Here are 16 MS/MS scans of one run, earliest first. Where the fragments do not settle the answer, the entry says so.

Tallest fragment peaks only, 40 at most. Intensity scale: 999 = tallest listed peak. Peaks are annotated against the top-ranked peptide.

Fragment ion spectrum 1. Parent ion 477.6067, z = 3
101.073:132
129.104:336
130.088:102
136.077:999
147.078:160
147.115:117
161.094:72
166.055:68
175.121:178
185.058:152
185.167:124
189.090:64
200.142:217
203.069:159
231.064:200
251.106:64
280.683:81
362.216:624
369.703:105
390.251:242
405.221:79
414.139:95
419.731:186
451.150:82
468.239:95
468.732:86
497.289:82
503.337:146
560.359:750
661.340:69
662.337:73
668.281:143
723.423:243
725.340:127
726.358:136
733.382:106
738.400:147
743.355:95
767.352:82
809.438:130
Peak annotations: none made
Peptide call: unidentified

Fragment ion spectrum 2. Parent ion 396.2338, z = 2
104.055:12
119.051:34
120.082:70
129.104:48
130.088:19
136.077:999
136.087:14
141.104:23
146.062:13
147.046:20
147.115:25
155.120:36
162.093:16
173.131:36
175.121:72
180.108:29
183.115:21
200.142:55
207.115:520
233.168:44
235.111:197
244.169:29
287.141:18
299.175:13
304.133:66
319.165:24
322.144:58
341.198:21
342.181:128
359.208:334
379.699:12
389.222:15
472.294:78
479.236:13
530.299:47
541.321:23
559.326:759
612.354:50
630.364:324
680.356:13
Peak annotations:
mz,ion
147.115,y1 +K
244.169,y2 +P
530.299,y5 +ANT
129.104,y1-H2O
130.088,y1-NH3
233.168,a2
120.082,imm(F)
Peptide call: FIANTPK via the M+1 peak (prob. 45%)

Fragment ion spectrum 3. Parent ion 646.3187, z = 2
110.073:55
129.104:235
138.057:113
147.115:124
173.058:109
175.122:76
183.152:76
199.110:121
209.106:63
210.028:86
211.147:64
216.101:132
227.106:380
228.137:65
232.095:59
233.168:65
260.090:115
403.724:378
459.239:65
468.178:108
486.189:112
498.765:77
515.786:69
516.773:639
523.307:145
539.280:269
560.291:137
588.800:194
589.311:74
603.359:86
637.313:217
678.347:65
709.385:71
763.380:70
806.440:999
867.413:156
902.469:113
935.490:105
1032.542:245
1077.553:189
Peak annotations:
mz,ion
147.115,y1 +K
523.307,y4 +GYR
709.385,y5 +W
806.440,y6 +P
403.724,y6++
935.490,y7 +E
1032.542,y8 +P
516.773,y8++
560.291,y9++ +S
588.800,y10++ +G
173.058,b2 +N[Deamidated]G
260.090,b3 +S
486.189,b5 +PE
129.104,y1-H2O
459.239,y7-H2O++
468.178,b5-H2O
232.095,a3
637.313,precursor-H2O++
199.110,int. PE-CO
227.106,int. PE
Peptide call: N[Deamidated]GSPEPWGYRK (prob. 99%)

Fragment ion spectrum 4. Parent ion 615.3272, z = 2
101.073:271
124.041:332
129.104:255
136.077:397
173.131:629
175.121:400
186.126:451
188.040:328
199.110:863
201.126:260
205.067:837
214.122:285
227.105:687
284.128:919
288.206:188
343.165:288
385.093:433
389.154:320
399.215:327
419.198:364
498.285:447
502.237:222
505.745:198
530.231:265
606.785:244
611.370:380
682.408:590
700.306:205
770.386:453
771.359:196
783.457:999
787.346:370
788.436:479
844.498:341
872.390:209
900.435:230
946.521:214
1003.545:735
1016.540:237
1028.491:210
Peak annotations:
mz,ion
175.121,y1 +R
399.215,y3 +SH
498.285,y4 +V
611.370,y5 +I
682.408,y6 +A
783.457,y7 +T
946.521,y8 +Y
1003.545,y9 +G
227.105,b2 +[Delta:H(2)C(2)]-EA
284.128,b3 +G
530.231,b5-H2O
199.110,a2
136.077,imm(Y)
Peptide call: [Delta:H(2)C(2)]-EAGYTAIVSHR (prob. 85%)

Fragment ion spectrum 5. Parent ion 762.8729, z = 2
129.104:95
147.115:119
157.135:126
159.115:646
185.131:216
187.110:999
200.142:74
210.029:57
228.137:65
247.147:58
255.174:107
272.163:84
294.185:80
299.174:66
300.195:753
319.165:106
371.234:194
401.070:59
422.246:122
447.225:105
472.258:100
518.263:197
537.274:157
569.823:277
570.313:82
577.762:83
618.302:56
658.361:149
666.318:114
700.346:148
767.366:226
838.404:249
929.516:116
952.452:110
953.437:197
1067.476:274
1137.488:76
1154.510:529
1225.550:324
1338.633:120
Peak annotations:
mz,ion
147.115,y1 +K
294.185,y2 +F
422.246,y3 +Q
537.274,y4 +D
666.318,y5 +E
767.366,y6 +T
838.404,y7 +A
953.437,y8 +N[Deamidated]
1067.476,y9 +N
1154.510,y10 +S
577.762,y10++
1225.550,y11 +A
1338.633,y12 +L
187.110,b2 +SV
300.195,b3 +L
371.234,b4 +A
129.104,y1-H2O
1137.488,y10-NH3
159.115,a2
157.135,int. LA-CO
185.131,int. LA
272.163,int. LAS
Peptide call: SVLASNN[Deamidated]ATEDQFK (prob. 80%) / SVLASN[Deamidated]NATEDQFK (prob. 20%)
Positional isomers that this scan does not fully resolve.

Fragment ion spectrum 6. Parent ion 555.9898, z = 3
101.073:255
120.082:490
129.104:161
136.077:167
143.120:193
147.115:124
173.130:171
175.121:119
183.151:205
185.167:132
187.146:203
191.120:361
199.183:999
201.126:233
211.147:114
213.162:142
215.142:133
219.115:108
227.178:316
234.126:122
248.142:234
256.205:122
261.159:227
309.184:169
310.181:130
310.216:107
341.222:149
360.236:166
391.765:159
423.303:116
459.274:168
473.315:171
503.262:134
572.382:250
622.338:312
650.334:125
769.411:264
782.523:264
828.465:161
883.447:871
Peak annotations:
mz,ion
147.115,y1 +K
261.159,y2 +N
473.315,y4 +IV
572.382,y5 +V
782.523,y7 +PI
391.765,y7++
219.115,b2 +AF
129.104,y1-H2O
191.120,a2
310.216,int. PIV
423.303,int. PIVI
101.073,imm(Q)
120.082,imm(F)
Peptide call: AFEQH[Carbamidomethyl]LTPIVIVNK (prob. 30%)

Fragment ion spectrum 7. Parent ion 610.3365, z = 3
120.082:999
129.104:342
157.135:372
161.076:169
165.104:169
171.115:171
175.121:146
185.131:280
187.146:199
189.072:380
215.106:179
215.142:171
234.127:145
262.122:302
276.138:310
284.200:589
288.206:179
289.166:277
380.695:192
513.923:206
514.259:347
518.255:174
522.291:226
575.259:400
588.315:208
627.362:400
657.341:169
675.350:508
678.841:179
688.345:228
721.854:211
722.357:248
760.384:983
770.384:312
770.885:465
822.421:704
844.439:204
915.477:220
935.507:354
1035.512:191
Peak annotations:
mz,ion
175.121,y1 +R
289.166,y2 +N
575.259,y5 +GND
688.345,y6 +I
844.439,y8 +GV
915.477,y9 +A
522.291,y10++ +K
627.362,y12++ +PI
215.106,b2 +VD
770.384,y7-NH3
120.082,imm(F)
Peptide call: VDFNVPIKAGVIGNDNR via the M+1 peak (prob. 95%)

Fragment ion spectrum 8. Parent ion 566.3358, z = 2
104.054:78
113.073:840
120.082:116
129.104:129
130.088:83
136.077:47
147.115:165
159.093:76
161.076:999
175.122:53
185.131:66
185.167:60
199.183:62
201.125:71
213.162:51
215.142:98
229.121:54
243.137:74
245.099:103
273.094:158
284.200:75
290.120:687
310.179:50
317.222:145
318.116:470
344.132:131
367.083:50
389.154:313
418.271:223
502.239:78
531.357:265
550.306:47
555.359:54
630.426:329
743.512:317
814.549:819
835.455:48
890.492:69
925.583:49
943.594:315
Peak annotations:
mz,ion
147.115,y1 +K
317.222,y3 +GI
418.271,y4 +T
531.357,y5 +L
630.426,y6 +V
743.512,y7 +L
814.549,y8 +A
943.594,y9 +E
318.116,b2 +[Carbamidomethyl]-ME
389.154,b3 +A
502.239,b4 +L
129.104,y1-H2O
130.088,y1-NH3
925.583,y9-H2O
161.076,a1
290.120,a2
185.131,int. AL
185.167,int. LV-CO
213.162,int. LV
215.142,int. LT
284.200,int. ALV
104.054,imm(M)
Peptide call: [Carbamidomethyl]-MEALVLTGIK (prob. 80%) / M[Carbamidomethyl]EALVLTGIK (prob. 10%)
Positional isomers that this scan does not fully resolve.

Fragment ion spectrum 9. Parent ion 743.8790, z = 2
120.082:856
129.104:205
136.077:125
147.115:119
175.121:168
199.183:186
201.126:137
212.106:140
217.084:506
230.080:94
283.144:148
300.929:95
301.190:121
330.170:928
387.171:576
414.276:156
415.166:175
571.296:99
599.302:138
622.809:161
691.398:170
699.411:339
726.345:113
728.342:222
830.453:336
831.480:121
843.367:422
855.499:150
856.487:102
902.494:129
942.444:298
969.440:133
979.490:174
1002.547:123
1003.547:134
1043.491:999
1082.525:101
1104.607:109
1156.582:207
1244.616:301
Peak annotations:
mz,ion
175.121,y1 +R
599.302,y4 +YFN
728.342,y5 +E
843.367,y6 +D
942.444,y7 +V
1043.491,y8 +T
1156.582,y9 +I
217.084,b2 +TD
330.170,b3 +L
201.126,int. TV
120.082,imm(F)
136.077,imm(Y)
Peptide call: TDLITVDEYFNR via the M+1 peak (prob. 99%)

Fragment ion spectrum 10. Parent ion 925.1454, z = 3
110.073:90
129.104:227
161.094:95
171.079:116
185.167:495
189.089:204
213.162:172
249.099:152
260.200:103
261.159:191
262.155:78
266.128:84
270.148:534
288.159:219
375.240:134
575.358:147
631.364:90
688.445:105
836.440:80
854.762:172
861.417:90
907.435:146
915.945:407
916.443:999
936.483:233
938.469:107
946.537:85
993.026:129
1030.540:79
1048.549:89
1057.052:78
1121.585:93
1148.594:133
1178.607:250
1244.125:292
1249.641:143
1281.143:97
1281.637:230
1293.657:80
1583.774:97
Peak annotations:
mz,ion
261.159,y2 +NK
631.364,y5 +AWI
1030.540,y10
938.469,y18++
1281.143,y25++
213.162,b2 +LV
936.483,b19++
129.104,y1-H2O
185.167,a2
110.073,imm(H)
1281.637,y25++ isotope
Peptide call: LVDN[Deamidated]GTALIHGITGQHDGAGVDAWINK (prob. 55%)

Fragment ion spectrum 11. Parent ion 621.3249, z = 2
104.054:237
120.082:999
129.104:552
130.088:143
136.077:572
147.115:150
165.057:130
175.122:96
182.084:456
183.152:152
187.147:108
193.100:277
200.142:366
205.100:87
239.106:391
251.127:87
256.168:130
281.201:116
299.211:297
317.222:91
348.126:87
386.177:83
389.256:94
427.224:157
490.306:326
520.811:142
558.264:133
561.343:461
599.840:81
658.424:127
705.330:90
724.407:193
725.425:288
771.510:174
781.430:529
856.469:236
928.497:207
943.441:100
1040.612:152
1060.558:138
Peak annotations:
mz,ion
182.084,y1 +Y
239.106,y2 +G
386.177,y3 +F
943.441,y8
200.142,b2 +AK
299.211,b3 +V
725.425,b7
856.469,b8 +M
1060.558,b10 +FG
281.201,b3-H2O
205.100,int. FG
348.126,int. SEM
427.224,int. PLSE
558.264,int. PLSEM
104.054,imm(M)
120.082,imm(F)
136.077,imm(Y)
Peptide call: AKVPLSEMFGY (prob. 99%)

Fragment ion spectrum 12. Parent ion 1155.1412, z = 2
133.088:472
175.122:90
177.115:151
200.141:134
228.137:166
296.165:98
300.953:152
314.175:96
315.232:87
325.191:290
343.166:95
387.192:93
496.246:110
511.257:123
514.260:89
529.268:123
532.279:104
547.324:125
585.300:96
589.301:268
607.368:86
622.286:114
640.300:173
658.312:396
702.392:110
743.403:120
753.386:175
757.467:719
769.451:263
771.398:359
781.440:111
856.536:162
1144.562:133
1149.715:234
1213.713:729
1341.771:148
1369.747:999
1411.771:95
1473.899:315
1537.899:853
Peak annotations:
mz,ion
175.122,y1 +R
547.324,y5
757.467,y7 +PI
856.536,y8 +V
1213.713,y11 +PM[Oxidation]I
1341.771,y12 +Q
1537.899,y14 +PV
769.451,y14++
314.175,b3 +EIA
514.260,b5 +AE
658.312,b7 +SG
771.398,b8 +L
1149.715,y11-CH4SO
1473.899,y14-CH4SO
296.165,b3-H2O
496.246,b5-H2O
640.300,b7-H2O
753.386,b8-H2O
743.403,a8
200.141,int. VQ-CO
228.137,int. VQ
325.191,int. PVQ
387.192,int. ESGL
Peptide call: EIAAESGLPVQPM[Oxidation]IVPISALTR via the M+1 peak (prob. 90%)

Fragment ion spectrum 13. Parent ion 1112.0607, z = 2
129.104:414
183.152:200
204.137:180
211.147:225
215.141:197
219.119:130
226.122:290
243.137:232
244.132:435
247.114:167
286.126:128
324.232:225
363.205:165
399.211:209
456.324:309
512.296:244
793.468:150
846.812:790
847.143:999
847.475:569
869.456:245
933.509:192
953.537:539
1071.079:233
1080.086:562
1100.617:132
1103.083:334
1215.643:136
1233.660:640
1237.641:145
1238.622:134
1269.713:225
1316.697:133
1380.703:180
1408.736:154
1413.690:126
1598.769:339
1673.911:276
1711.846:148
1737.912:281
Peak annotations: none made
Peptide call: no reliable match

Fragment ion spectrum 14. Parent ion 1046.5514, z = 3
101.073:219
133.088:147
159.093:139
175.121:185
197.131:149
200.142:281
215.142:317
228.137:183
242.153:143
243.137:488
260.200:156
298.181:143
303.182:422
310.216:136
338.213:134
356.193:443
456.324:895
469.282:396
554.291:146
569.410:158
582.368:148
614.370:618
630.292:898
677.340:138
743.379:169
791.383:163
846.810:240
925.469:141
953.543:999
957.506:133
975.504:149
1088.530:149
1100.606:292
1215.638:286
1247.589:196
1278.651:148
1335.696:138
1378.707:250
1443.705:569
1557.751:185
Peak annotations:
mz,ion
175.121,y1 +R
614.370,y5
957.506,y8 +DID
1278.651,y23++
228.137,b2 +NL
356.193,b3 +Q
469.282,b4 +L
582.368,b5 +I
200.142,a2
101.073,imm(Q)
Peptide call: NLQLILNAM[Oxidation]NVHSVFAN[Deamidated]GNLDIDPTQIR (prob. 45%) / NLQLILNAM[Oxidation]NVHSVFANGN[Deamidated]LDIDPTQIR (prob. 15%) / NLQLILN[Deamidated]AM[Oxidation]NVHSVFANGNLDIDPTQIR (prob. 15%) / NLQLILNAM[Oxidation]N[Deamidated]VHSVFANGNLDIDPTQIR (prob. 15%)
Positional isomers that this scan does not fully resolve.

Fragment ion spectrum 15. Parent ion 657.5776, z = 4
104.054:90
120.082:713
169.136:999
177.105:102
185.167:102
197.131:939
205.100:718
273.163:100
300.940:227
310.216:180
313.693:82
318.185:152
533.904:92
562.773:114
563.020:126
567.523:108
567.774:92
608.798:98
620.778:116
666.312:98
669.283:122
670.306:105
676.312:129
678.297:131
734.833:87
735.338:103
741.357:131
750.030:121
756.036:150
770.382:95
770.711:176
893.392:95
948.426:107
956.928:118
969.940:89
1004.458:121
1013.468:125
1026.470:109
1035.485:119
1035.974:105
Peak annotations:
mz,ion
313.693,y5++
608.798,y10++
678.297,y11++ +D[Cation:Al]
734.833,y12++ +L
533.904,y13+++ +M
770.711,y20+++
205.100,b2 +FG
318.185,b3 +L
669.283,y11-H2O++
177.105,a2
310.216,int. LPV
104.054,imm(M)
120.082,imm(F)
735.338,y12++ isotope
Peptide call: FGLPVITATQMLDSMEENPRPTR, carrying an aluminium ion in place of three protons (+23.958 Da) at an undetermined site (prob. 40%)

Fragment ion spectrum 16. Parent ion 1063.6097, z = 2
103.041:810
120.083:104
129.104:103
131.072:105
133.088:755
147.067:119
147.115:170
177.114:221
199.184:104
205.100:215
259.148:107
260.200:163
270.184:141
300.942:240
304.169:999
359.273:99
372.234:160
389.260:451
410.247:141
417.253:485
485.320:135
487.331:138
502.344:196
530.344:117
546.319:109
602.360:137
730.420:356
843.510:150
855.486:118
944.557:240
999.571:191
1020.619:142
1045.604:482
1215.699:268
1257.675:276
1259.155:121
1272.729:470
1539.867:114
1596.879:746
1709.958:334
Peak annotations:
mz,ion
147.115,y1 +K
260.200,y2 +I
359.273,y3 +V
487.331,y4 +Q
602.360,y5 +D
730.420,y6 +Q
843.510,y7 +I
944.557,y8 +T
1045.604,y9 +T
1215.699,y11 +GL
1272.729,y12 +G
1539.867,y15 +N[Ammonia-loss]GI
1596.879,y16 +G
1709.958,y17 +L
855.486,y17++
205.100,b2 +FG
304.169,b3 +V
417.253,b4 +I
530.344,b5 +L
129.104,y1-H2O
389.260,a4
502.344,a5
270.184,int. GVI
120.083,imm(F)
Peptide call: FGVILGN[Ammonia-loss]GIGGLTTIQDQVIK (prob. 70%)

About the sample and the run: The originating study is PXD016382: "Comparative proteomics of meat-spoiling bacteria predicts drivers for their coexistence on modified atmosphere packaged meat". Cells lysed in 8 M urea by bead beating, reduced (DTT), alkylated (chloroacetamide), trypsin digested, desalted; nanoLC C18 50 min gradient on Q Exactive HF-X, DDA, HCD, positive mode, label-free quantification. The sample: material: bacterial cells; medium: meat simulation medium; time: exponential growth phase. Peptides were generated by digestion with trypsin. Spectra were recorded on Q Exactive HF-X using HCD fragmentation.